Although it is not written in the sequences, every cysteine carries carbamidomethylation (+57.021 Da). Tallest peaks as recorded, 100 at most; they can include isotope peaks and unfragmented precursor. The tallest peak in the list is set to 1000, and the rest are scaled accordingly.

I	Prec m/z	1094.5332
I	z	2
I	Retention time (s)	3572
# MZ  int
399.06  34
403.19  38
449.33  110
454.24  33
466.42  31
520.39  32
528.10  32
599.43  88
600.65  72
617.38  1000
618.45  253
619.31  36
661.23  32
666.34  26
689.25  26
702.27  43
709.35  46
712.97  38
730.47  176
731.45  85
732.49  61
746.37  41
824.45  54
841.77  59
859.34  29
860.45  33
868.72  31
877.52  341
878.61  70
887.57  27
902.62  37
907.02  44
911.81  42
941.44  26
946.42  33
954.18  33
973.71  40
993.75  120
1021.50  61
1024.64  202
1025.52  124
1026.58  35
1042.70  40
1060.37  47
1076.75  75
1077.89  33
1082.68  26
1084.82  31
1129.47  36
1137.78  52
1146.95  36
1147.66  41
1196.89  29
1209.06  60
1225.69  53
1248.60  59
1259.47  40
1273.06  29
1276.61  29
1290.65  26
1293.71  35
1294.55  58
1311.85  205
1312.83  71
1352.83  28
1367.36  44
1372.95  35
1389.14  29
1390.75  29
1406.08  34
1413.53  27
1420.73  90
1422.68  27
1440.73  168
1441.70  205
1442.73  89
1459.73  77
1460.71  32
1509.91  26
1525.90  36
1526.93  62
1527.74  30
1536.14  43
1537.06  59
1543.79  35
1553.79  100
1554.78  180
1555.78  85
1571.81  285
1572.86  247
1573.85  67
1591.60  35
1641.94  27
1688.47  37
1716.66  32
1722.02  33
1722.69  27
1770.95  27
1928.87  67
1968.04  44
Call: SNSMQSIESSLFFIPASTNK
Chance of being right: 98%
Mods: none
Calculated monoisotopic mass: 2187.0518 Da
Bond coverage: 8 of 19
Protein match: Laminin egflike (Domains iii and v) domain containing protein (ACA1_390170, L8GPZ0)
Protein's organism: Acanthamoeba castellanii
Neutral mass: 2187.052 Da
Peak identities: y(6) at 617.38; y(8) at 877.52; b(14) at 1571.81; y(6) iso1 at 618.45; b(14) iso1 at 1572.86; b(13)-NH3 at 1441.70; y(12) at 1311.85; y(9) at 1024.64; b(14)-NH3 at 1554.78; y(7) at 730.47; y(13) or b(13)-H2O at 1440.73; y(9) iso1 at 1025.52; y(4) at 449.33; y(14) or b(14)-H2O at 1553.79; b(13)-NH3 iso1 at 1442.73; y(6)-H2O at 599.43; b(14)-NH3 iso1 at 1555.78; y(12) iso1 at 1312.83; y(8) iso1 at 878.61; b(12)-NH3 at 1294.55; y(10) at 1137.78; b(11)-NH3 at 1147.66; b(4)-NH3 at 403.19; a(14) at 1543.79; b(8)-NH3 at 860.45; b(9)-H2O at 946.42; y(5) at 520.39; b(8)-H2O at 859.34

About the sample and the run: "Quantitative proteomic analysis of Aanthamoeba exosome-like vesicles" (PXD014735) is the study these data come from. The sample analysed here came from Acanthamoeba castellanii. Sample details: strain: ATCC 30010; material: extracellular vesicles from culture supernatant; medium: PYG medium (proteose peptone yeast extract glucose); extract: exosome-like vesicle protein, trypsin digest, desalted. Digested with trypsin. Recorded with CID fragmentation (instrument: LTQ Orbitrap). MS2 resolution: low (0.5 m/z tolerance).